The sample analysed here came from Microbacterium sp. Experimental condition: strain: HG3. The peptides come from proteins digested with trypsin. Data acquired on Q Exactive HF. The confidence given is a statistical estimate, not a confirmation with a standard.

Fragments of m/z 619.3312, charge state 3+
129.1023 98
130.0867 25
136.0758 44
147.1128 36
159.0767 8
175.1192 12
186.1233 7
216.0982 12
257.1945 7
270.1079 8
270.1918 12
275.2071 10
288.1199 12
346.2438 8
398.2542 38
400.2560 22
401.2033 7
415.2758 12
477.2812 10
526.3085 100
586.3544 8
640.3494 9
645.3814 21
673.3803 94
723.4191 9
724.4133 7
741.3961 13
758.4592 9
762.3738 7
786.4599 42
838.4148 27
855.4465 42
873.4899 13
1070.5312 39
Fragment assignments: b4 at 526.3085, y1-H2O at 129.1023, b5 at 673.3803, Imm-Y at 136.0758, b6 at 786.4599, y7 at 855.4465, y9 at 1070.5312, b3 at 398.2542, y1 at 147.1128, y7-NH3 at 838.4148, y1-NH3 at 130.0867, a5 at 645.3814, b7 at 873.4899, y6 at 741.3961, int. SQ at 216.0982, b2 at 270.1918, y2 at 275.2071, y4 at 477.2812, y5 at 640.3494, y3 at 346.2438, y2-H2O at 257.1945
Peptide call: RIQQFLSQNTYMAKK - almost certain
Elemental formula: C82H134N24O23S; Explained intensity: 84%; Backbone bonds with an ion: 13 of 14; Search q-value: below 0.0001; Order not shown by the fragments: R1-I2
Likely co-fragmented peptide: ASEILHSVPGVK [z=2] - b2 at 159.0767, b3 at 288.1199, y4 at 400.2560, b4 at 401.2033, y6 at 586.3544, y7 at 723.4191